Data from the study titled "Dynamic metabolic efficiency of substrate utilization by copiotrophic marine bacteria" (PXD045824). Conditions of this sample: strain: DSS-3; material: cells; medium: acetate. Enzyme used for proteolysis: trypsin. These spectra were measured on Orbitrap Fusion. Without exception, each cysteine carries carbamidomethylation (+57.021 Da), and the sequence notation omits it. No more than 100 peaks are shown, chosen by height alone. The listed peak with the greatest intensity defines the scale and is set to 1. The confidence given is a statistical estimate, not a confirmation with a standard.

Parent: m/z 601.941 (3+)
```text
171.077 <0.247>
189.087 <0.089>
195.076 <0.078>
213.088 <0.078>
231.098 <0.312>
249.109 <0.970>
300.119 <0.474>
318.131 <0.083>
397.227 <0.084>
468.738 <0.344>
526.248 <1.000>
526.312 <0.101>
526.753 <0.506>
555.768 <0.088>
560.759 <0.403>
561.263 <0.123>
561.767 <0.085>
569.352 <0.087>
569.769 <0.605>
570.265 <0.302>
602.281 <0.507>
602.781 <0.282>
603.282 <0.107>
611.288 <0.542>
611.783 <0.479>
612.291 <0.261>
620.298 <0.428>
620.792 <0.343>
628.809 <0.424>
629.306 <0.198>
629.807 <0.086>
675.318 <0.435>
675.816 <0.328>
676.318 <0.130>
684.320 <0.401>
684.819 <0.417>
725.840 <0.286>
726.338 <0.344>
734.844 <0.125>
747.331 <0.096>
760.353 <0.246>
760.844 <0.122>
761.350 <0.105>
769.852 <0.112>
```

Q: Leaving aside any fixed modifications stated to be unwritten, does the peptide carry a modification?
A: No.

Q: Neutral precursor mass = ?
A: It comes to 1802.801 Da, via (m/z − 1.00728) × 3.

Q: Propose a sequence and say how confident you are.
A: RLQQASHDDSTQTSTE
ID confidence: 99%

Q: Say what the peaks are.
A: 249.109 is y2, 526.312 is b4, 468.738 is b8^2, 526.248 is b9^2, 569.769 is b10^2, 684.320 is b12^2, 734.844 is b13^2, 231.098 is y2-18, 318.131 is y3-18, 560.759 is b10-18^2, 611.288 is b11-18^2, 675.318 is b12-18^2, 725.840 is b13-18^2, 726.338 is b13-17^2, 769.852 is b14-17^2, 171.077 is int ST-18, 189.087 is int ST, 526.753 is b9^2 iso1, 561.263 is b10-18^2 iso1, 561.767 is b10-18^2 iso2, 675.816 is b12-18^2 iso1, 676.318 is b12-18^2 iso2, 684.819 is b12^2 iso1

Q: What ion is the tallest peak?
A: At m/z 526.248 the ion is b9^2, which denotes the first 9 residues (RLQQASHDD), charge 2+.

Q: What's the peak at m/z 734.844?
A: At m/z 734.844: b13^2, corresponding to the first 13 residues (RLQQASHDDSTQT), charge 2+.